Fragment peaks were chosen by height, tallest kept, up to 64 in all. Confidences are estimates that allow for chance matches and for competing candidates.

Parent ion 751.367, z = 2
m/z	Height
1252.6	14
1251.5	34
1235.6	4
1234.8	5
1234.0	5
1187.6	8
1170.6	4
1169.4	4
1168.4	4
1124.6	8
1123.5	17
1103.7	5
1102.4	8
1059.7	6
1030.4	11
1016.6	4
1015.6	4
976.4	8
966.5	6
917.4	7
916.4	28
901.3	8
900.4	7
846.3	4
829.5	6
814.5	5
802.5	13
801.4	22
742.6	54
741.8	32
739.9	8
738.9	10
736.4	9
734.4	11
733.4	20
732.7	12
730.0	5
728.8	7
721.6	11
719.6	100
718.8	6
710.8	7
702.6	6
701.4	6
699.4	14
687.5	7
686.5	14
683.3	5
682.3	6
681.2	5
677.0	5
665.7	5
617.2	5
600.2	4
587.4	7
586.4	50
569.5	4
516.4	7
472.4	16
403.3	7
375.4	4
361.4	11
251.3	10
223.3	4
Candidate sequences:
#1 HIQFM[Oxidation]QDNPTVR (99%)
Modifications: oxidation on M5
Chemical formula: C64H100N20O20S
Calculated mass: 1500.7143 Da
Matched intensity: 42%
Neutral mass: 1500.719 Da
Identified fragments:
375.4 y3
472.4 y4
586.4 y5
701.4 y6
829.5 y7
976.4 y8
1123.5 y9
1251.5 y10
251.3 b2
801.4 b6
916.4 b7
1030.4 b8
223.3 a2
742.6 prec-18^2
587.4 y5 isotope
802.5 b6 isotope
917.4 b7 isotope
1124.6 y9 isotope
1252.6 y10 isotope

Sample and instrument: Species in the dataset: Bathymodiolus thermophilus and Bathymodiolus azoricus. Sample conditions: material: gill tissue. For digestion, trypsin was used. Low-resolution MS/MS; allow 0.5 m/z on fragment masses.